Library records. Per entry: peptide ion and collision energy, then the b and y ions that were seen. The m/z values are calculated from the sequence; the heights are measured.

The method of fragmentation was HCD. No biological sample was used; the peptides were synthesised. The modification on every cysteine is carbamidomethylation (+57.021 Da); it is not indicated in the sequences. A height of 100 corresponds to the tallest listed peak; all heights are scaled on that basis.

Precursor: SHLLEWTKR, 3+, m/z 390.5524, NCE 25
175.1190 ... 16 (y1)
202.6344 ... 8 (y3^2+)
225.0982 ... 90 (b2)
295.6741 ... 30 (y4^2+)
303.2139 ... 19 (y2)
338.1823 ... 33 (b3)
360.1954 ... 12 (y5^2+)
383.6978 ... 1 (b6^2+)
404.2616 ... 54 (y3)
416.7374 ... 40 (y6^2+)
451.2664 ... 18 (b4)
473.2794 ... 100 (y7^2+)
541.8089 ... 7 (y8^2+)
580.3090 ... 28 (b5)
590.3409 ... 39 (y4)
719.3835 ... 37 (y5)
766.3882 ... 2 (b6)
832.4676 ... 7 (y6)

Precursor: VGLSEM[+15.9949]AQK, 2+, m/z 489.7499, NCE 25
147.1128 ... 11 (y1)
157.0972 ... 21 (b2)
270.1812 ... 16 (b3)
275.1714 ... 4 (y2)
346.2085 ... 6 (y3)
355.1629 ... 4 (y6^2+)
357.2133 ... 5 (b4)
411.7049 ... 41 (y7^2+)
440.2157 ... 8 (y8^2+)
486.2558 ... 2 (b5)
493.2439 ... 10 (y4)
622.2865 ... 22 (y5)
704.3284 ... 2 (b7)
709.3185 ... 100 (y6)
822.4026 ... 25 (y7)
832.3869 ... 4 (b8)
879.4241 ... 71 (y8)

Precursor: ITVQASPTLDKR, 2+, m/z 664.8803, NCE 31
175.1190 ... 13 (y1)
215.1390 ... 35 (b2)
303.2139 ... 65 (y2)
314.2074 ... 2 (b3)
365.2163 ... 5 (y6^2+)
408.7323 ... 4 (y7^2+)
418.2408 ... 5 (y3)
442.2660 ... 9 (b4)
444.2509 ... 3 (y8^2+)
508.2802 ... 23 (y9^2+)
513.3031 ... 7 (b5)
531.3250 ... 2 (y4)
557.8144 ... 43 (y10^2+)
600.3351 ... 4 (b6)
608.3383 ... 25 (y11^2+)
632.3726 ... 4 (y5)
729.4254 ... 80 (y6)
798.4356 ... 3 (b8)
816.4574 ... 82 (y7)
887.4945 ... 100 (y8)
1015.5531 ... 53 (y9)
1026.5466 ... 2 (b10)
1114.6215 ... 23 (y10)
1215.6692 ... 4 (y11)

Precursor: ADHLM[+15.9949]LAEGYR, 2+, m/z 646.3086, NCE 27
175.1190 ... 10 (y1)
187.0713 ... 2 (b2)
324.1302 ... 73 (b3)
338.1823 ... 2 (y2)
395.2037 ... 25 (y3)
437.2143 ... 35 (b4)
524.2463 ... 16 (y4)
553.2766 ... 100 (y9^2+)
584.2497 ... 18 (b5)
595.2834 ... 34 (y5)
610.7900 ... 14 (y10^2+)
697.3338 ... 12 (b6)
708.3675 ... 35 (y6)
768.3709 ... 8 (b7)
855.4029 ... 48 (y7)
897.4135 ... 8 (b8)
954.4349 ... 3 (b9)
968.4870 ... 30 (y8)
1117.4983 ... 3 (b10)

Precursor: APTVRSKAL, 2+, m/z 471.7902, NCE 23
132.1019 ... 6 (y1)
169.0972 ... 12 (b2)
203.1390 ... 19 (y2)
270.1448 ... 5 (b3)
369.2133 ... 1 (b4)
370.7243 ... 32 (b7^2+)
387.7452 ... 14 (y7^2+)
406.2429 ... 84 (b8^2+)
418.2660 ... 4 (y4)
436.2716 ... 100 (y8^2+)
525.3143 ... 3 (b5)
574.3671 ... 6 (y5)
612.3464 ... 2 (b6)
673.4355 ... 9 (y6)
740.4413 ... 32 (b7)
774.4832 ... 41 (y7)
811.4785 ... 5 (b8)
871.5359 ... 6 (y8)

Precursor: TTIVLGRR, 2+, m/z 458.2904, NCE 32
175.1190 ... 100 (y1)
203.1026 ... 94 (b2)
300.7007 ... 28 (y5^2+)
316.1867 ... 32 (b3)
357.2427 ... 81 (y6^2+)
388.2415 ... 51 (y3)
407.7665 ... 84 (y7^2+)
415.2551 ... 16 (b4)
501.3256 ... 90 (y4)
600.3940 ... 85 (y5)
713.4781 ... 43 (y6)
741.4617 ... 16 (b7)

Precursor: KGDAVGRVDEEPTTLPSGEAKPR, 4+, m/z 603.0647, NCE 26
421.2299 ... 100 (y8^2+)
578.7833 ... 15 (b11^2+)
657.3679 ... 15 (y6)
677.8335 ... 15 (b13^2+)
728.3574 ... 62 (b14^2+)
744.3999 ... 15 (y7)
761.0521 ... 15 (y22^3+)
784.8994 ... 54 (b15^2+)
841.4526 ... 69 (y8)

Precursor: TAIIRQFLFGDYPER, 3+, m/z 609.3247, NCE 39
173.0921 ... 27 (b2)
175.1190 ... 33 (y1)
201.1108 ... 1 (y3^2+)
286.1761 ... 7 (b3)
304.1616 ... 3 (y2)
342.2136 ... 2 (b6^2+)
399.2602 ... 1 (b4)
401.2143 ... 31 (y3)
555.3613 ... 10 (b5)
564.2776 ... 100 (y4)
679.3046 ... 9 (y5)
683.4199 ... 17 (b6)
714.3569 ... 4 (y11^2+)
736.3260 ... 34 (y6)
770.8990 ... 9 (y12^2+)
827.4410 ... 16 (y13^2+)
830.4883 ... 24 (b7)
862.9596 ... 4 (y14^2+)
883.3945 ... 31 (y7)
943.5724 ... 13 (b8)
996.4785 ... 4 (y8)
1143.5470 ... 3 (y9)
1262.6892 ... 2 (b11)
1271.6055 ... 3 (y10)

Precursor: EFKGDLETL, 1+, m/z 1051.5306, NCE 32
132.1019 ... 3 (y1)
233.1496 ... 8 (y2)
277.1183 ... 13 (b2)
405.2133 ... 15 (b3)
462.2347 ... 40 (b4)
577.2617 ... 84 (b5)
647.3246 ... 5 (y6)
690.3457 ... 76 (b6)
775.4196 ... 100 (y7)
819.3883 ... 66 (b7)
920.4360 ... 38 (b8)
922.4880 ... 20 (y8)

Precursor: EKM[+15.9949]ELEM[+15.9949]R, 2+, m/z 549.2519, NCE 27
175.1190 ... 30 (y1)
258.1448 ... 14 (b2)
322.1544 ... 39 (y2)
388.6784 ... 4 (b6^2+)
405.1802 ... 15 (b3)
420.6831 ... 5 (y6^2+)
451.1969 ... 27 (y3)
484.7306 ... 51 (y7^2+)
564.2810 ... 42 (y4)
693.3236 ... 51 (y5)
776.3495 ... 68 (b6)
840.3590 ... 100 (y6)